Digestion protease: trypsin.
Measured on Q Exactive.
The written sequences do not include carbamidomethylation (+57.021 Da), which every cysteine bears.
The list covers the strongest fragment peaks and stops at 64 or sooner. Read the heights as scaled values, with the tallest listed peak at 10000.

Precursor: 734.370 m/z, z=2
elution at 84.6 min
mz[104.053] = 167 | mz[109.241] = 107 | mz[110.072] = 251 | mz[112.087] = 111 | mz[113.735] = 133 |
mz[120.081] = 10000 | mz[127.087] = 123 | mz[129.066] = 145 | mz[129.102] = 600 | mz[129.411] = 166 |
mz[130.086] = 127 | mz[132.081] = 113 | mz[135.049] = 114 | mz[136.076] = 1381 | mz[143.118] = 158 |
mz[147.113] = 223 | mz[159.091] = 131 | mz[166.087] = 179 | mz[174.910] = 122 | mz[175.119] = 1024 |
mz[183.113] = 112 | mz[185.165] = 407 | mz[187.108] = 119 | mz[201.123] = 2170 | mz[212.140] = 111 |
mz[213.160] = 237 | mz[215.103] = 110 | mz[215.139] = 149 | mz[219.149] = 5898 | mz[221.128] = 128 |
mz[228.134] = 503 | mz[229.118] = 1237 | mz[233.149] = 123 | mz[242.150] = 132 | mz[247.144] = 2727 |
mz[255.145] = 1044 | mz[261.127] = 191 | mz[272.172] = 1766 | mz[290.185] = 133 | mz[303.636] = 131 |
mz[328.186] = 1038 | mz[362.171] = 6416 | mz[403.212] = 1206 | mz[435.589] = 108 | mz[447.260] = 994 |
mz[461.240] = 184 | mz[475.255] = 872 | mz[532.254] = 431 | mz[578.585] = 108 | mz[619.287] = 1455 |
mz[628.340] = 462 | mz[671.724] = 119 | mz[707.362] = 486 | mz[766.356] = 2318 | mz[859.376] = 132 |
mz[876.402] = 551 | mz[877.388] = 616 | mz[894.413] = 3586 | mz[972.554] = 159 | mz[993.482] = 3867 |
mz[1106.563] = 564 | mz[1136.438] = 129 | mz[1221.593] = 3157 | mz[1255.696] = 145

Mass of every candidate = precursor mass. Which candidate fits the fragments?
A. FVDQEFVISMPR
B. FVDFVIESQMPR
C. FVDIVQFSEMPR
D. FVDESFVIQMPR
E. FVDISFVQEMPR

Option C.

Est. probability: 99%
Annotated peaks: 104.053 is M immonium, 112.087 is R-NH3 immonium, 120.081 is F immonium, 175.119 is y1, 185.165 is IV-CO internal, 187.108 is VD-CO internal, 201.123 is DI-CO internal, 213.160 is IV internal, 215.103 is VD internal, 219.149 is a2, 228.134 is VQ internal, 229.118 is DI internal, 247.144 is b2, 255.145 is y2-NH3, 272.172 is y2, 328.186 is VDI internal, 362.171 is b3, 403.212 is y3, 447.260 is a4, 475.255 is b4, 532.254 is y4, 619.287 is y5, 766.356 is y6, 876.402 is y7-H2O, 877.388 is y7-NH3, 894.413 is y7, 993.482 is y8, 1106.563 is y9, 1221.593 is y10